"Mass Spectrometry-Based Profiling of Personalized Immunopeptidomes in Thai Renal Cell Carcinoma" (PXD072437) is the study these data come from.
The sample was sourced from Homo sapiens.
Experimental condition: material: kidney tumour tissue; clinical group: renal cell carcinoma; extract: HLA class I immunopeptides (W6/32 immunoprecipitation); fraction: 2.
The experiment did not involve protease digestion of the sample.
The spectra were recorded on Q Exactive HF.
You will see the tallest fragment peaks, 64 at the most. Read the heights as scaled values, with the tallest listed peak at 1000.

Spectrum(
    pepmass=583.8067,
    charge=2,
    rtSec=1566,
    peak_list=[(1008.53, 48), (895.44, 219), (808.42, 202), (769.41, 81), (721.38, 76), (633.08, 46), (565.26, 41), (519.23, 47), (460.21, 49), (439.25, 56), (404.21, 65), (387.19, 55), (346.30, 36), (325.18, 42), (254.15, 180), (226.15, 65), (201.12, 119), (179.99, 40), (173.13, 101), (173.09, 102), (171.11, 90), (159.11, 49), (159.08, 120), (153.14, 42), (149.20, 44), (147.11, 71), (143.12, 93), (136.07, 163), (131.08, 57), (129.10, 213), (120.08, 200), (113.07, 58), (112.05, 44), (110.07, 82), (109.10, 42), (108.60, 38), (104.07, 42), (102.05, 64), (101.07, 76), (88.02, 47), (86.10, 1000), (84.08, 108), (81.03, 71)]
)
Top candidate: GTLSSGFLQEK
Confidence in the match: near certain
Modifications: none
Molecular formula: C51H83N13O18
Bond coverage: 6 of 10
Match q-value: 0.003
From protein: CD160 antigen (CD160, O95971)
Organism: Homo sapiens
Observed mass: 1165.599 Da
Stretches of unproven order: G1-T2, G6-L8, Q9-E10
Fragment matches:
ion	m/z
imm K-NH3	84.08
imm L/I	86.10
imm Q	101.07
imm E	102.05
imm F	120.08
y1-H2O	129.10
a2	131.08
y1	147.11
b2	159.08
internal LS-CO	173.13
internal LS	201.12
b3-H2O	254.15
y3-NH3	387.19
y3	404.21
y6	721.38
y7	808.42
y8	895.44
y9	1008.53